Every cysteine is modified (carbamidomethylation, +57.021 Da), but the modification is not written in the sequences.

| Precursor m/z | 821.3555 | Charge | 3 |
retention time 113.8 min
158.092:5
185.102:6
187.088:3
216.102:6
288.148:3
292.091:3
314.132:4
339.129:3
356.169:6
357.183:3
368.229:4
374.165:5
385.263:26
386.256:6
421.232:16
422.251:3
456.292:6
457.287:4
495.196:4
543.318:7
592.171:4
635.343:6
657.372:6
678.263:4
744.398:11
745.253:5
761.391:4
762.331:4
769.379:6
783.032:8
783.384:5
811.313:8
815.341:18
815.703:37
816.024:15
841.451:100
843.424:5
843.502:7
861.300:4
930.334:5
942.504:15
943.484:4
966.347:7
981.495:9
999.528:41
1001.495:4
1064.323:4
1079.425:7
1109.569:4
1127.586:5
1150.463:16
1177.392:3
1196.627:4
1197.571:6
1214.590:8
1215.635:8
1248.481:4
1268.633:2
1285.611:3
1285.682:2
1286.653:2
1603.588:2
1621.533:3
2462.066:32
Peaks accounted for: {"y(3) +PLR": 385.263, "y(4) +A": 456.292, "y(5) +S": 543.318, "y(6) +N": 657.372, "y(7) +S": 744.398, "y(8) +P": 841.451, "y(8)(2+)": 421.232, "y(9) +T": 942.504, "y(10) +G": 999.528, "y(11) +Q": 1127.586, "y(12) +S": 1214.590, "b(4)": 374.165, "b(10)": 1064.323, "b(11) +L": 1177.392, "y(3)-17": 368.229, "y(10)-18": 981.495, "y(11)-18": 1109.569, "y(12)-17": 1197.571, "y(13)-17": 1268.633, "b(10)-98": 966.347, "b(11)-98": 1079.425, "b(12)-98": 1150.463, "b(16)-18": 1603.588, "a(2)": 158.092, "prec-18(3+)": 815.341}
Peptide: NASTS[Phospho]SDM[Oxidation]SSLASQGTPSNSAPLR
Assignment confidence: 0.35
Competing matches: NASTSS[Phospho]DM[Oxidation]SSLASQGTPSNSAPLR (prob. 0.30); NASTSSDM[Oxidation]S[Phospho]SLASQGTPSNSAPLR (prob. 0.20); NASTSSDM[Oxidation]SS[Phospho]LASQGTPSNSAPLR (prob. 0.05)
Same sequence; the site is what is uncertain.
Precursor neutral mass: 2461.045 Da

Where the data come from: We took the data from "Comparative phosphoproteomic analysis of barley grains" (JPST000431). Recorded for this sample: organism: Hordeum vulgare; material: seed embryo; extract: phosphopeptide enrichment (HAMMOC). The peptides result from digestion with trypsin. Instrument used: TripleTOF 5600.